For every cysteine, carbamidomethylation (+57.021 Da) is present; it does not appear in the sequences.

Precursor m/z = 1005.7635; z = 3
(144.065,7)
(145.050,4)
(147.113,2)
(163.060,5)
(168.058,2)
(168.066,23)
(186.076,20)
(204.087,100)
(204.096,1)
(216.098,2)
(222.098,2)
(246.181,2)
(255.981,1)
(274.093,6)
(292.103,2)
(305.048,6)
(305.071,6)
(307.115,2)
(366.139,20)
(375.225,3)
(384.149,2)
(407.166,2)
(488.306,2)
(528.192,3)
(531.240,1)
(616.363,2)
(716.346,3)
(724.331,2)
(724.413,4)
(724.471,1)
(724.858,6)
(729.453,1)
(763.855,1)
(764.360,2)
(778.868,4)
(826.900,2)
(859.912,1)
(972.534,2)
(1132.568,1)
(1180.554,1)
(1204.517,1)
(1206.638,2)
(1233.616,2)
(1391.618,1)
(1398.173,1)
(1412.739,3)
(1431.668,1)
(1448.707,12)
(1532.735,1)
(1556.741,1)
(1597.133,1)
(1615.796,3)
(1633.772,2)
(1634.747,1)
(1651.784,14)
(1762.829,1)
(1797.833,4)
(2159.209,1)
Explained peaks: HexNAc = 204.087, HexNAc-2H2O = 168.066, HexHexNAc = 366.139, HexNAc-H2O = 186.076, Y1 = 1651.784, Y0 = 1448.707, HexNAc fragment = 144.065, Y0(2+) = 724.858, Y1+Fuc = 1797.833, y3 = 375.225, Hex2HexNAc = 528.192, b2 = 216.098, y10 = 1233.616, y1 = 147.113, y5 = 616.363, y2 = 246.181, y4 = 488.306, y8 = 972.534, y6 = 729.453, y9 = 1132.568
Rank 1: NTTCQDLQIEVK carrying about 1566 Da of N-glycan of unsettled composition, taking the precursor as the M+1 isotope peak
Est. probability: 90%
Measured neutral mass: 3014.269 Da

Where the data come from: The sample was obtained from Mus musculus. The sample: material: cerebrospinal fluid. The protease used was trypsin. Note that the data were acquired on Q Exactive HF with HCD fragmentation.